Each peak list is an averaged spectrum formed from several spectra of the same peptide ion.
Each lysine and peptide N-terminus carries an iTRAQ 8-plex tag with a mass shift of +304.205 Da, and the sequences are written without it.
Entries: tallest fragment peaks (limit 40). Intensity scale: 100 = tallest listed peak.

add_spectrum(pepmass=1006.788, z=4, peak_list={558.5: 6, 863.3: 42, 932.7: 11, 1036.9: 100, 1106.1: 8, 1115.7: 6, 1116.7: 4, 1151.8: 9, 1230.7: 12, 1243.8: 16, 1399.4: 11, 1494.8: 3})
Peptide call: HAAAEIFANPDVIAEVPWYGIEQEYTLLQK
Confidence: 0.60
Close rivals: none of these, probability 0.40
Ions assigned: b8^2+ = 558.5; b14^2+ = 863.3; y14^2+ = 1036.9; b8 = 1115.7; b8 13C = 1116.7

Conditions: The biological material was derived from Arabidopsis thaliana. Fragment ions were generated by CID. MS2 resolution: low (0.5 m/z tolerance).